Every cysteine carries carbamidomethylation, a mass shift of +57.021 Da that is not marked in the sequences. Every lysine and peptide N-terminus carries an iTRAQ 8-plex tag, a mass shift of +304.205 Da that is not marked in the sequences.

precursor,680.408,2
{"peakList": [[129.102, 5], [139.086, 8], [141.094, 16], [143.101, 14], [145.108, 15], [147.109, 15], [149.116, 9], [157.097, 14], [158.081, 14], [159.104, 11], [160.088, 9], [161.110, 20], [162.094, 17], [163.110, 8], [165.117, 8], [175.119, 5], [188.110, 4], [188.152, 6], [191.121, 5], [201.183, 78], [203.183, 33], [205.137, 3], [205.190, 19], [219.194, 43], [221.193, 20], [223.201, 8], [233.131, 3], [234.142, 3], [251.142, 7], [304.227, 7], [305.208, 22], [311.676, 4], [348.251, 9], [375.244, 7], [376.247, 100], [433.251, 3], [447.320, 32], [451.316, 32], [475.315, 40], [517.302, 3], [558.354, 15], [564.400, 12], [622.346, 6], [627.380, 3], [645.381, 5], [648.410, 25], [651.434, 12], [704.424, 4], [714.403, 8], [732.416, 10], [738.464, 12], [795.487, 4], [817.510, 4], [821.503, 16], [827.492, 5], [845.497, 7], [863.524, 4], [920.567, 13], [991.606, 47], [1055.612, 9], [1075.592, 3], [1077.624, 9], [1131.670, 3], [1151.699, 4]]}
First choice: AVM[+15.9949]SSLK, probability 99%
Chemical formula: C45[13C]14H106N14[15N]2O17S
Share of listed intensity explained: 38%
Protein: F-actin-capping protein subunit alpha (PTTT1_LOCUS38054, A0A8J9SSG8)
Location: 184-190
Protein's organism: Phaeodactylum tricornutum
Residues whose order the peaks leave open: none
Matched peaks: {"a(1)+": 348.251, "b(1)+": 376.247, "a(2)+": 447.320, "y(1)+": 451.316, "b(2)+": 475.315, "b(3)-CH4SO+": 558.354, "y(2)+": 564.400, "b(3)+": 622.346, "b(4)-CH4SO+": 645.381, "precursor-CH4SO++": 648.410, "y(3)+": 651.434, "b(5)-CH4SO+": 732.416, "y(4)+": 738.464, "y(5)-CH4SO+": 821.503, "b(6)-CH4SO+": 845.497, "y(6)-CH4SO+": 920.567}

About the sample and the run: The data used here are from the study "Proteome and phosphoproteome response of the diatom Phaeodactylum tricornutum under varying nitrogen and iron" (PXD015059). The biological material was derived from Phaeodactylum tricornutum. Conditions of this sample: material: cells. The proteins were cleaved with trypsin. The peptides were measured on LTQ Orbitrap Velos.